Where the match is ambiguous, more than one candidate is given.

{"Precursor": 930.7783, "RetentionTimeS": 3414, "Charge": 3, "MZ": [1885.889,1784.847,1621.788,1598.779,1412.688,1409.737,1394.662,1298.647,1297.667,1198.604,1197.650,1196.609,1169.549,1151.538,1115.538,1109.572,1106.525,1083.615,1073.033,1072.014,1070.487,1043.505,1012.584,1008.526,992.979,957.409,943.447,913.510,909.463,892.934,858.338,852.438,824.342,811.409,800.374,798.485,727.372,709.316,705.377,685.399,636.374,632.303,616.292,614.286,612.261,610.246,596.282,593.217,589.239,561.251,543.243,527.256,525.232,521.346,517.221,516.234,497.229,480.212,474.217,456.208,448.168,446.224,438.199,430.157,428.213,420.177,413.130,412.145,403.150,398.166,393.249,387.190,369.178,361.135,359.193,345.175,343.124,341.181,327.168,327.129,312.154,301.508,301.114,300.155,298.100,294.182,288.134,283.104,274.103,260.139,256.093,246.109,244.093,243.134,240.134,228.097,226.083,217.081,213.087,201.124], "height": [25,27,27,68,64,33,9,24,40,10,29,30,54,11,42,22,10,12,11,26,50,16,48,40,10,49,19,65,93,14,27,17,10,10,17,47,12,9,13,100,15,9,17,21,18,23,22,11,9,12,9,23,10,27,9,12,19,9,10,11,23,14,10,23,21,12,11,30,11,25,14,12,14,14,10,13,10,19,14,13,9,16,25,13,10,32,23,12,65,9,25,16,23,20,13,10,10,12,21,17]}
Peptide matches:
#1 SSSGELSGTVTWWDTSTVGSEDKVFK, probability 99%
PTMs: none
Matched intensity: 44%
Bond coverage: 19 of 25
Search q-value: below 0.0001
Neutral mass: 2789.313 Da
Order taken from the database: S1-E5, S20-E21, F25-K26
Explained peaks:
228.10: internal SGT-H2O
244.09: b3-H2O
246.11: internal SGT
256.09: internal SGE-H2O
274.10: internal SGE
294.18: y2
300.16: internal GEL
301.11: b4-H2O
345.18: internal SGTV
359.19: internal LSGT
361.14: internal SSGE
393.25: y3
430.16: b5-H2O
446.22: y8-H2O++
448.17: b5
474.22: internal TWW
521.35: y4
543.24: b6-H2O
561.25: b6
589.24: internal TWWD
636.37: y5
852.44: y7
892.93: y15++
909.46: y8
943.45: y16++
992.98: y17++
1008.53: y9
1043.51: y18++
1072.01: y19++
1106.53: y20-H2O++
1109.57: y10
1115.54: y20++
1196.61: y11
1297.67: y12
1394.66: y13-H2O
1412.69: y13
1598.78: y14
1784.85: y15
1885.89: y16
Probably co-isolated: GHGTENDFVIVPDPDNAVDLPAATVAR/3 at m/z 930.80, with y7 685.40, y8 798.49, b8 858.34, y9 913.51, b9 957.41, y10 1012.58, b10 1070.49, y11 1083.62, b11 1169.55, y12 1197.65, y14 1409.74

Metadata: The origin of the sample is Streptomyces peucetius subsp. caesius. Protease used: trypsin. Spectra were recorded on Q Exactive HF using HCD fragmentation.